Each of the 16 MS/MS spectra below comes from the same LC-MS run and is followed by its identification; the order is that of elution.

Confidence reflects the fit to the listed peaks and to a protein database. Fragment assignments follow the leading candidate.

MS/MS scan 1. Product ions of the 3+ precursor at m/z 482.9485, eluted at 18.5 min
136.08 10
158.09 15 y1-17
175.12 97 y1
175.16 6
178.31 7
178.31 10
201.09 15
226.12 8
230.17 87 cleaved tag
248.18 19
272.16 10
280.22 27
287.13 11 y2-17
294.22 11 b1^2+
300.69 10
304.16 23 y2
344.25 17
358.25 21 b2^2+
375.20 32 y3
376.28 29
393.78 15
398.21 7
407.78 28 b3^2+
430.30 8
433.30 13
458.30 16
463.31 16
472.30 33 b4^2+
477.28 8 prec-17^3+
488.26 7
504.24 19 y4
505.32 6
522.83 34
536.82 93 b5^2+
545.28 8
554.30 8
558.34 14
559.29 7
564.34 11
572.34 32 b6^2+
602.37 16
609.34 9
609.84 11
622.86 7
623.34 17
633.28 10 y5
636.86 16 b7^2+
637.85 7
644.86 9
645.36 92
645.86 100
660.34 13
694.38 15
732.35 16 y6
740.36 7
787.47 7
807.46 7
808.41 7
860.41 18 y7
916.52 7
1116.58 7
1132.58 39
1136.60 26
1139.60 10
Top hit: [TMT6plex]-K[TMT6plex]QVEEAER, 0.99
Mods: a TMT 6/10/11-plex tag on the N-terminus and a TMT 6/10/11-plex tag on K1
Molecular formula: C56[13C]8H109N15[15N]2O20

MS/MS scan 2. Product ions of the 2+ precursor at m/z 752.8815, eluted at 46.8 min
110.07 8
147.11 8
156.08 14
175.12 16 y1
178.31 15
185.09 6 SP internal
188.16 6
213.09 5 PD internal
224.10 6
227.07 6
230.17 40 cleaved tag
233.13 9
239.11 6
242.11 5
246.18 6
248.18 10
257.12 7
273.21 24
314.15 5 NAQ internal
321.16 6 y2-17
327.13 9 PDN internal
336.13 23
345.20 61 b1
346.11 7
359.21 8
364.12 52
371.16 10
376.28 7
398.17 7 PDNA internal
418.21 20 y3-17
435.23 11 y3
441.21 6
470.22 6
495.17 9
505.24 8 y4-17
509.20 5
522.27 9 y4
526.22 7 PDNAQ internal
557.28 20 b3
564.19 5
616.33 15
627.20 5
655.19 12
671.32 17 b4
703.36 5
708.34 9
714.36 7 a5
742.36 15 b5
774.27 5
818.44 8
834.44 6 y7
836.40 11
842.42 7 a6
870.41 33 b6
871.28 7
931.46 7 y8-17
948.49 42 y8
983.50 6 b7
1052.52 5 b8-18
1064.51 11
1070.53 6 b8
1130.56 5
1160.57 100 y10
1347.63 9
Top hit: [TMT6plex]-DPDNAQISPYR, 0.99
Mods: a TMT 6/10/11-plex tag on the N-terminus
Molecular formula: C62[13C]4H102N17[15N]O22

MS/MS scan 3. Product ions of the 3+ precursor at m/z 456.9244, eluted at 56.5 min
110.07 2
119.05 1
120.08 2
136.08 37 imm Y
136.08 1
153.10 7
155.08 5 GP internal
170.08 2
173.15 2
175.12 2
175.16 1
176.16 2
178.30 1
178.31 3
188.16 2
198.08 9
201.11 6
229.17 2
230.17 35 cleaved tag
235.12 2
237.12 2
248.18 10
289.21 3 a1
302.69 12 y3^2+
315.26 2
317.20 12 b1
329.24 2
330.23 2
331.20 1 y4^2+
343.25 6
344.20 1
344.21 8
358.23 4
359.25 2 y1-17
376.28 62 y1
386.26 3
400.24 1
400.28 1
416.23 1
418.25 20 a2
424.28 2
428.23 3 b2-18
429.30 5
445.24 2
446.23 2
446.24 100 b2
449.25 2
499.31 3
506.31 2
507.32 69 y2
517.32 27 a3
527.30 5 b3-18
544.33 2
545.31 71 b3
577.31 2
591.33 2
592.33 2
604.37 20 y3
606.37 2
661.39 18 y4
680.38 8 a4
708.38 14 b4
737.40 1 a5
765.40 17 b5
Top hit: [TMT6plex]-SEVYGPMK[TMT6plex], 0.99
Mods: a TMT 6/10/11-plex tag on the N-terminus and a TMT 6/10/11-plex tag on K8
Molecular formula: C56[13C]8H103N11[15N]2O17S

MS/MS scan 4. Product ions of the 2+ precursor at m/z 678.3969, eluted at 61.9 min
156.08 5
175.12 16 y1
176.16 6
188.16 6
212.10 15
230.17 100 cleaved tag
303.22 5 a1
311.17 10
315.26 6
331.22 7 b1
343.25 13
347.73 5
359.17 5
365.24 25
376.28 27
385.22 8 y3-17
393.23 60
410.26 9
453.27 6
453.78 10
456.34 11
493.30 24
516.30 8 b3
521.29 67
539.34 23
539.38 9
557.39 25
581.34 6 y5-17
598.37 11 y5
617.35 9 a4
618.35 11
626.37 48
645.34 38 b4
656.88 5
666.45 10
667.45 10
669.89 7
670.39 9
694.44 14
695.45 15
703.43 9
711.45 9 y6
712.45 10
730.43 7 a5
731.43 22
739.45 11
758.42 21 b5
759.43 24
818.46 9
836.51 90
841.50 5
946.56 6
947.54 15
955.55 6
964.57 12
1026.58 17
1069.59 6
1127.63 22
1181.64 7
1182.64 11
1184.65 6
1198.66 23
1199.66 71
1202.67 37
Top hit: [TMT6plex]-TGQEIPVNLR, 0.90
Mods: a TMT 6/10/11-plex tag on the N-terminus
Molecular formula: C56[13C]4H103N16[15N]O18
Looks chimeric with: [TMT6plex]-YQPISYK[TMT6plex] [z=2] - y1 376.28, b2 521.29, y2 539.34, b3 618.35, y3 626.37, b4 731.43, y4 739.45, b5 818.46, y5 836.51, y6 964.57

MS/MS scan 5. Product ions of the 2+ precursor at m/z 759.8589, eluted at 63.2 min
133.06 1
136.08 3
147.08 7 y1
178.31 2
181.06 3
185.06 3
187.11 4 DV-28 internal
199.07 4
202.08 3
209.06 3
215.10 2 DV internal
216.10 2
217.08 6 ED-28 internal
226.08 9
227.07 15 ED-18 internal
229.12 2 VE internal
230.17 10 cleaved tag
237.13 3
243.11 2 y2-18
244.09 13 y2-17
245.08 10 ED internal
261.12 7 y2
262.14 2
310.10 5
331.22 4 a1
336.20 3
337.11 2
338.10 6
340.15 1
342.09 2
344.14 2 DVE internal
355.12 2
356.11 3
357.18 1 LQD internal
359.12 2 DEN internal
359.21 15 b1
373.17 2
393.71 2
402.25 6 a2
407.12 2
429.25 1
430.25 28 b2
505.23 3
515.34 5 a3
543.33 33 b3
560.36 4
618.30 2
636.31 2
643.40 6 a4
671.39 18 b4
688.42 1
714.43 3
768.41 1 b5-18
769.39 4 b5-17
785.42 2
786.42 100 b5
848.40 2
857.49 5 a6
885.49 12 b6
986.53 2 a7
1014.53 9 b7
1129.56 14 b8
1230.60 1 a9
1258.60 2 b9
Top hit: [TMT6plex]-EALQDVEDENQ, 0.99
Mods: a TMT 6/10/11-plex tag on the N-terminus
Molecular formula: C59[13C]4H100N15[15N]O27

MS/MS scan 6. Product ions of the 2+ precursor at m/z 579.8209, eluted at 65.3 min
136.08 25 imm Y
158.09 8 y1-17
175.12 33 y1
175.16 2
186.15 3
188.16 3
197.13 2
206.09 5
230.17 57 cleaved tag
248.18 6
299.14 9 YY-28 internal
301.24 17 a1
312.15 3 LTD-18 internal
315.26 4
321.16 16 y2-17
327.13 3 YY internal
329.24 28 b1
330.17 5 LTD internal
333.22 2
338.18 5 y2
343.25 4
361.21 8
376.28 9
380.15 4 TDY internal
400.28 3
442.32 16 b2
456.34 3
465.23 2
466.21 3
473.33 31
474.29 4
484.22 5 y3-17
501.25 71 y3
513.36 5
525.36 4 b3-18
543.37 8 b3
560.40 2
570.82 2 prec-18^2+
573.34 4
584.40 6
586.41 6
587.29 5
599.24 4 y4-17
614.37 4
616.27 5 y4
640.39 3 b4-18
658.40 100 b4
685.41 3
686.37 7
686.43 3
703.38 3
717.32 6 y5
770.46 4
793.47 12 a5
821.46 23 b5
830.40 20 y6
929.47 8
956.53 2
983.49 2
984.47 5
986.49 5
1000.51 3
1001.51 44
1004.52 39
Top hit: [TMT6plex]-VLTDYYR, 0.99
Mods: a TMT 6/10/11-plex tag on the N-terminus
Molecular formula: C51[13C]4H84N11[15N]O15

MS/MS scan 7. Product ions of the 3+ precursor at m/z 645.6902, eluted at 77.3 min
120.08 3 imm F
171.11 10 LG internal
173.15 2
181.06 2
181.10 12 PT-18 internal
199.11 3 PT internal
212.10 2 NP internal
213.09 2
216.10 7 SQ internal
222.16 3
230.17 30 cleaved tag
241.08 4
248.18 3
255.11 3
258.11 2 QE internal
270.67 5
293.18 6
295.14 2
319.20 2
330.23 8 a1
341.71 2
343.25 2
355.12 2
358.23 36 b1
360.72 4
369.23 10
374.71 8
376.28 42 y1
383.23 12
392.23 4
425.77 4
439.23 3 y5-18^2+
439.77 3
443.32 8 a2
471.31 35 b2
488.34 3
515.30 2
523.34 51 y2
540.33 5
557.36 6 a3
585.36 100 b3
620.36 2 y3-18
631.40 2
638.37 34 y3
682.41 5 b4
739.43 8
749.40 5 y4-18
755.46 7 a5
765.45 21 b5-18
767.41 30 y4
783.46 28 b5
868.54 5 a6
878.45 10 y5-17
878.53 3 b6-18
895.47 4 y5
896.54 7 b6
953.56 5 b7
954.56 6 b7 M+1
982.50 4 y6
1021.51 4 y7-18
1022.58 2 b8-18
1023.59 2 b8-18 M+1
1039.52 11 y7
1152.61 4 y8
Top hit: [TMT6plex]-QINPTLGSQEDFK[TMT6plex], 0.99
Mods: a TMT 6/10/11-plex tag on the N-terminus and a TMT 6/10/11-plex tag on K13
Molecular formula: C80[13C]8H141N19[15N]2O27

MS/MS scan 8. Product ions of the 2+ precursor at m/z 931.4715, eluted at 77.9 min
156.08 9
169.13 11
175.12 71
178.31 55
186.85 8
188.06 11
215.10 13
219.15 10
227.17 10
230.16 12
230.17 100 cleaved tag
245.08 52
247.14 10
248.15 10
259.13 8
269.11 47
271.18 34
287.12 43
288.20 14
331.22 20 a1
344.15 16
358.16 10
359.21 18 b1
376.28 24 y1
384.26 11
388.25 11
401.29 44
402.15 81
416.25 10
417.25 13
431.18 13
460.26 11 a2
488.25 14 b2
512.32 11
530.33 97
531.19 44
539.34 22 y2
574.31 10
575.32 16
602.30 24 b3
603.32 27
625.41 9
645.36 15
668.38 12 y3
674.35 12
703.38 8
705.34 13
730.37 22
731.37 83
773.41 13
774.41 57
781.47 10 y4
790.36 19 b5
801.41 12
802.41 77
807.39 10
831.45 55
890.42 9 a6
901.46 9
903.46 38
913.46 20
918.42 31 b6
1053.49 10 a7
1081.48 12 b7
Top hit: [TMT6plex]-EENMGQYIEYK[TMT6plex], 0.90
Mods: a TMT 6/10/11-plex tag on the N-terminus and a TMT 6/10/11-plex tag on K11
Molecular formula: C77[13C]8H130N16[15N]2O26S

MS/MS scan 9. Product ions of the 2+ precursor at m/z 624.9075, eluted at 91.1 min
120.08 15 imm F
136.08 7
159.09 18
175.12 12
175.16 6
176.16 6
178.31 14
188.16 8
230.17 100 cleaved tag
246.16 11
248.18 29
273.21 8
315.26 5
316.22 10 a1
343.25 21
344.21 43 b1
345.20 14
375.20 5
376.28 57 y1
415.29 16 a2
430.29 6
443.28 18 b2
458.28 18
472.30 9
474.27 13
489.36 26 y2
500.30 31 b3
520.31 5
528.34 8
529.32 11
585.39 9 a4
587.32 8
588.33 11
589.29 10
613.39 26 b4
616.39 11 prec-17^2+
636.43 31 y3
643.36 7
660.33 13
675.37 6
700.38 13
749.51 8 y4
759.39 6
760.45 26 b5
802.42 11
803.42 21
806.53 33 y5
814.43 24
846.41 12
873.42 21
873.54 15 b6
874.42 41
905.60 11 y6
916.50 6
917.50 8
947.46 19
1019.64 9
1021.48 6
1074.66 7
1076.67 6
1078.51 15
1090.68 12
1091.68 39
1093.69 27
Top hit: [TMT6plex]-NVGIFLK[TMT6plex], 0.99
Mods: a TMT 6/10/11-plex tag on the N-terminus and a TMT 6/10/11-plex tag on K7
Molecular formula: C54[13C]8H103N11[15N]2O13

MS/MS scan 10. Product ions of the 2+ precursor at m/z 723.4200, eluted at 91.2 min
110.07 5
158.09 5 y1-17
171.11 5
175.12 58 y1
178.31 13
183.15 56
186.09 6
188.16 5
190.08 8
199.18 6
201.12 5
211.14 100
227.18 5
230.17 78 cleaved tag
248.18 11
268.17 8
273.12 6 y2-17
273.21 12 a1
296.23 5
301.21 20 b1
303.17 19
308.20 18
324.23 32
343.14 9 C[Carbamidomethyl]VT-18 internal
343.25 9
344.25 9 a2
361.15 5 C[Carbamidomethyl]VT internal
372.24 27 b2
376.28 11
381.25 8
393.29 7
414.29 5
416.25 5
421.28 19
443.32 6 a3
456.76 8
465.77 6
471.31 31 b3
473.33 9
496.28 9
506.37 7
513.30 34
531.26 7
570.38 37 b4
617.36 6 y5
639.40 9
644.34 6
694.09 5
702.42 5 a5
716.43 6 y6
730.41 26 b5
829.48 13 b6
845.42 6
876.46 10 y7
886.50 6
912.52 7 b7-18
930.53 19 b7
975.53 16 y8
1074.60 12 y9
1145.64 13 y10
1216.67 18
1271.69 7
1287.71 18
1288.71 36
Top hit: [TMT6plex]-AAVVC[Carbamidomethyl]VTLLDR, 0.99
Mods: a TMT 6/10/11-plex tag on the N-terminus and carbamidomethylation on C5
Molecular formula: C60[13C]4H113N16[15N]O18S

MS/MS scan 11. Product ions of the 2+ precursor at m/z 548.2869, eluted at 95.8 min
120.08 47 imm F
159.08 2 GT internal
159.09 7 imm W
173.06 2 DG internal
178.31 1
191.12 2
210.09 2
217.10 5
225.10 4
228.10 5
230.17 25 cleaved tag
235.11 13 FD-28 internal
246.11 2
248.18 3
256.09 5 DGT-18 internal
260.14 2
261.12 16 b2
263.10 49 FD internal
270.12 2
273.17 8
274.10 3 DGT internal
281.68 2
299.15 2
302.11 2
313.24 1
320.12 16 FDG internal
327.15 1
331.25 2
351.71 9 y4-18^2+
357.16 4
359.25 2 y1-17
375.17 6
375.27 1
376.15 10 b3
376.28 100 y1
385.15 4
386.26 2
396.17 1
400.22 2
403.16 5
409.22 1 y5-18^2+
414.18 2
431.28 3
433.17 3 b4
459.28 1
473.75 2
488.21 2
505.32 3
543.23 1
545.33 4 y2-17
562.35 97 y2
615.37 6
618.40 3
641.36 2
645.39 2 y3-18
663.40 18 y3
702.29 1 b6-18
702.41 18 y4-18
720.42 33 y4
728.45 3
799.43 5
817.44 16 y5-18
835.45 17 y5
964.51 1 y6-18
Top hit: [Acetyl]-AFDGTWK[TMT6plex], 0.99
Mods: acetylation on the N-terminus and a TMT 6/10/11-plex tag on K7
Molecular formula: C49[13C]4H75N10[15N]O14

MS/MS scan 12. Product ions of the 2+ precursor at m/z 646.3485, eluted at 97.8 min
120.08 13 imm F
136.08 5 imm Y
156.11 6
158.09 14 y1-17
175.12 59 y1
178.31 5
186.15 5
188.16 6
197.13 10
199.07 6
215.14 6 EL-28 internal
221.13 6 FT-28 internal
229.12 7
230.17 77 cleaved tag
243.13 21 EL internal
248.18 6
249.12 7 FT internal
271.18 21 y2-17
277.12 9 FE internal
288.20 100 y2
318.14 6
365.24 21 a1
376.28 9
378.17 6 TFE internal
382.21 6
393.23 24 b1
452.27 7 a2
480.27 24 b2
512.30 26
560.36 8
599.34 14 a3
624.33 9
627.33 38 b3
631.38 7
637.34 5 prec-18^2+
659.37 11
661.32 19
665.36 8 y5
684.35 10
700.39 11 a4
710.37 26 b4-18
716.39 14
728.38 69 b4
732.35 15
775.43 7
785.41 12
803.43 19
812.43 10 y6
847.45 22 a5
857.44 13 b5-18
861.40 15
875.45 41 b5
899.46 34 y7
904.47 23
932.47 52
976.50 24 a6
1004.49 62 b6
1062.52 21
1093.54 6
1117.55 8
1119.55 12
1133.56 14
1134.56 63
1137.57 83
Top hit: [TMT6plex]-YSFTFELR, 0.99
Mods: a TMT 6/10/11-plex tag on the N-terminus
Molecular formula: C59[13C]4H91N12[15N]O16

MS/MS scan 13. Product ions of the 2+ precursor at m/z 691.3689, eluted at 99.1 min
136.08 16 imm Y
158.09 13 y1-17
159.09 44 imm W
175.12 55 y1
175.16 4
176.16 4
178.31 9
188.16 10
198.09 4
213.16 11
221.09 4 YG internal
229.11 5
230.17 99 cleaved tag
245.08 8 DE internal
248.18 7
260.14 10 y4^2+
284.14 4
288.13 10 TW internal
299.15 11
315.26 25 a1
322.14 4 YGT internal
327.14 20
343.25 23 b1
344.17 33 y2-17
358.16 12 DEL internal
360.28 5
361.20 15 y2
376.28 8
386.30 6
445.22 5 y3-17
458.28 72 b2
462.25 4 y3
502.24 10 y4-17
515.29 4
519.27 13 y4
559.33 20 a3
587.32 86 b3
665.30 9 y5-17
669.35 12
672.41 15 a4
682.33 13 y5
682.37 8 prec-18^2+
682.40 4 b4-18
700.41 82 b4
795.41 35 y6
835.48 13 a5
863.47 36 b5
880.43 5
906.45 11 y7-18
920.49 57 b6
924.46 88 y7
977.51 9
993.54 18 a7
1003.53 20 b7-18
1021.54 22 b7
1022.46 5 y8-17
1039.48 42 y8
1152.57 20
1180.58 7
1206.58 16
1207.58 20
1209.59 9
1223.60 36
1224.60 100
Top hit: [TMT6plex]-LDELYGTWR, 0.99
Mods: a TMT 6/10/11-plex tag on the N-terminus
Molecular formula: C61[13C]4H97N14[15N]O18

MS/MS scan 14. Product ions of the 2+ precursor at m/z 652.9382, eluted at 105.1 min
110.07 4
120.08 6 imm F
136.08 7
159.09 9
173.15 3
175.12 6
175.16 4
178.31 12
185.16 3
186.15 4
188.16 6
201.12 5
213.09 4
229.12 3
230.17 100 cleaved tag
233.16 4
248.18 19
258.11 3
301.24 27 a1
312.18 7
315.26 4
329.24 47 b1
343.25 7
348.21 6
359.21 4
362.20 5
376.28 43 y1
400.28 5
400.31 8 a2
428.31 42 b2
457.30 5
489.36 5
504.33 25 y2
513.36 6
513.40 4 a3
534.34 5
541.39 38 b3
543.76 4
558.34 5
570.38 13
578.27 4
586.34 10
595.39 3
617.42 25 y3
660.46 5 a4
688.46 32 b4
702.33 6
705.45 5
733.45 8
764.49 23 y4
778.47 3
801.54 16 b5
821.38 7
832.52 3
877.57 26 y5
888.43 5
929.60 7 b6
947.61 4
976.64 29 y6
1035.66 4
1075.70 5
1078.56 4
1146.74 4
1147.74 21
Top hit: [TMT6plex]-VVLFLQK[TMT6plex], 0.99
Mods: a TMT 6/10/11-plex tag on the N-terminus and a TMT 6/10/11-plex tag on K7
Molecular formula: C58[13C]8H111N11[15N]2O13

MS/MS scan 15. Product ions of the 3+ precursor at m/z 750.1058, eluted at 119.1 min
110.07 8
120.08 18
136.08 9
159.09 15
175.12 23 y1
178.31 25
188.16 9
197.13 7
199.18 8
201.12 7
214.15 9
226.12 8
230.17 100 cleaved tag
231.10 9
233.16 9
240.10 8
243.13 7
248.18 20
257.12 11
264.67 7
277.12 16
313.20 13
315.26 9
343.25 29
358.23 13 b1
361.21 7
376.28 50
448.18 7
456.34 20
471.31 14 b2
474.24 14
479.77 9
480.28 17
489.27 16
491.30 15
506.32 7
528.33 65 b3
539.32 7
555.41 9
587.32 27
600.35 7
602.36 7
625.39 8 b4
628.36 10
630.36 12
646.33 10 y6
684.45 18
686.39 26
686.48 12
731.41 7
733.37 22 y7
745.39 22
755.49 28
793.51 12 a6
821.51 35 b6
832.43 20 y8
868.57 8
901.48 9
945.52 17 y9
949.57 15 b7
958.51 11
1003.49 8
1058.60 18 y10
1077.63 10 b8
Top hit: [TMT6plex]-QLGPPVQQIILVSPMGVSR, 0.99
Mods: a TMT 6/10/11-plex tag on the N-terminus
Molecular formula: C98[13C]4H175N26[15N]O27S

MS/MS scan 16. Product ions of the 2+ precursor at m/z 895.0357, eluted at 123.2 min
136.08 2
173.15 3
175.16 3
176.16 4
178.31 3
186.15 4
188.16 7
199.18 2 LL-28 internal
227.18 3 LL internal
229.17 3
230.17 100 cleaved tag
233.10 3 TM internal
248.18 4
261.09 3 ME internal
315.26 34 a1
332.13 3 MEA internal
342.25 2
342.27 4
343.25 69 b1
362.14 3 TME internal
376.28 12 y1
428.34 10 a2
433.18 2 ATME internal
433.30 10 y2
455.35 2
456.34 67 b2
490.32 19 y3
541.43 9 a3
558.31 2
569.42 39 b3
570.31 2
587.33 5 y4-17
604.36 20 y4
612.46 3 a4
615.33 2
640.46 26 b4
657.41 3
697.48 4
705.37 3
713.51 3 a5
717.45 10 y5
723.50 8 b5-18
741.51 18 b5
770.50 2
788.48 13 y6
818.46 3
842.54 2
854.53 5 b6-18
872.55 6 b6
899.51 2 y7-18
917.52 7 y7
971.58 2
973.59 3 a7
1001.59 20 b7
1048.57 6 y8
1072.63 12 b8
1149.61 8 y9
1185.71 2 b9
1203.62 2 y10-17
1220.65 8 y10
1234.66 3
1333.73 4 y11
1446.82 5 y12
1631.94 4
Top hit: [TMT6plex]-LLLATMEALNGGK[TMT6plex], 0.99
Mods: a TMT 6/10/11-plex tag on the N-terminus and a TMT 6/10/11-plex tag on K13
Molecular formula: C74[13C]8H143N17[15N]2O22S

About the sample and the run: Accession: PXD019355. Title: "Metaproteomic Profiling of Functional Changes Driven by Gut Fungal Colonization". Sample: Mus musculus. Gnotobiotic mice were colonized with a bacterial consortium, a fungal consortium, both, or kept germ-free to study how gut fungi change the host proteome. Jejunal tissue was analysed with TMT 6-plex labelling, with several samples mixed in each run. Sample conditions: material: jejunal tissue. Protein cleavage by trypsin. The instrument was Orbitrap Fusion Lumos, and the fragmentation method was HCD.